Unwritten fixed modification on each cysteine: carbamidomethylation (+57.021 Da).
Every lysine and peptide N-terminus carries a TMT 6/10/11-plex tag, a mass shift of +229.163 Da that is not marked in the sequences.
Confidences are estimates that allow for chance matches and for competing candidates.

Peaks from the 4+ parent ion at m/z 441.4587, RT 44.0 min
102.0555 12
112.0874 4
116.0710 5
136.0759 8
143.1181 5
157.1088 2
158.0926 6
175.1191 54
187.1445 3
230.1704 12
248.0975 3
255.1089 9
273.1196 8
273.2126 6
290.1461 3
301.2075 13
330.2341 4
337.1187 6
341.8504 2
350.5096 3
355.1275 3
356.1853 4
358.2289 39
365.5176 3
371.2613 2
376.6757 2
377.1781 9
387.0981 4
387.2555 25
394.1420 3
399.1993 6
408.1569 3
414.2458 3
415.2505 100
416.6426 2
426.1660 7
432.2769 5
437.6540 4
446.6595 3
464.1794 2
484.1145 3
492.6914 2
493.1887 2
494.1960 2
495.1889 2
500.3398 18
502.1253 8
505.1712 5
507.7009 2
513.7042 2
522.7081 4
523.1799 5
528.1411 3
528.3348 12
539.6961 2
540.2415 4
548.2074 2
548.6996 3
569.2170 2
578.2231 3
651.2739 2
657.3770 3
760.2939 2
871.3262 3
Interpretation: AGGIETIANEYSDR plus a calcium ion in place of two protons (+37.947 Da), site not determined
Confidence: 0.90
From protein: Heat shock 70 kDa protein 4 (Hspa4, Q61316)
Organism: Mus musculus
Neutral mass: 1761.806 Da
Fragment ions: {"y1 +R": 175.12, "y2 +D": 290.15, "y3 +S": 377.18, "y4 +Y": 540.24, "y7^2 +ANE[Cation:Ca]": 446.66, "b1 +A": 301.21, "b2 +G": 358.23, "b3 +G": 415.25, "b4 +I": 528.33, "b5 +E": 657.38, "y1-18": 157.11, "y1-17": 158.09, "y2-17": 273.12, "y7-18^2": 437.65, "y8-18^2": 494.20, "a1": 273.21, "a2": 330.23, "a3": 387.26, "a4": 500.34, "E immonium": 102.06, "R-17 immonium": 112.09, "Y immonium": 136.08, "whole tag": 230.17}

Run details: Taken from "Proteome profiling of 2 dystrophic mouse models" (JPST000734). Species of origin: Mus musculus. Conditions of this sample: strain: C57BL/6 background; material: tibialis anterior muscle; health: mixed: healthy and Duchenne muscular dystrophy models; time: 16 weeks of age; multiplexed genotypes: wild type, mdx, mdx52 (3 mice each); fraction: IEF fraction 26. Digested with trypsin. Spectra from Q Exactive, fragmentation method HCD.